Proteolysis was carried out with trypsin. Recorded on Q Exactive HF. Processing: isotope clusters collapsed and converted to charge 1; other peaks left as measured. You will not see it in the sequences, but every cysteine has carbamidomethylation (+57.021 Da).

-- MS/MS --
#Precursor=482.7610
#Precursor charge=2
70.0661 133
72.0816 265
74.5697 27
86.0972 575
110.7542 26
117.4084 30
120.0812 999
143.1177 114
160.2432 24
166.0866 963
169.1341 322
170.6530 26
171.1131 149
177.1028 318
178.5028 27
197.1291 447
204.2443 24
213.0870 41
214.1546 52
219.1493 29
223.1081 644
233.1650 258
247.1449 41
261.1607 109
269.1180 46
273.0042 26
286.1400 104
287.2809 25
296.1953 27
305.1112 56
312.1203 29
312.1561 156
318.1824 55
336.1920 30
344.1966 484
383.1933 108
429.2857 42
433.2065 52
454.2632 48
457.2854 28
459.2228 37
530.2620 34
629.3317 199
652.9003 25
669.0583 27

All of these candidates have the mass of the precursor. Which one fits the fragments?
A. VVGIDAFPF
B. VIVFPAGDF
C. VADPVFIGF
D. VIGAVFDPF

C, which is VADPVFIGF.

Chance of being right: 99%
Peak annotations: 166.0866 [y1], 223.1081 [y2], 336.1920 [y3], 171.1131 [b2], 286.1400 [b3], 383.1933 [b4], 629.3317 [b6], 318.1824 [y3-18], 143.1177 [a2], 169.1341 [int. PV-28], 197.1291 [int. PV], 213.0870 [int. DP], 219.1493 [int. VF-28], 233.1650 [int. FI-28], 247.1449 [int. VF], 261.1607 [int. FI], 312.1561 [int. DPV], 344.1966 [int. PVF], 457.2854 [int. PVFI], 459.2228 [int. DPVF], 70.0661 [imm(P)], 72.0816 [imm(V)], 86.0972 [imm(L/I)], 120.0812 [imm(F)]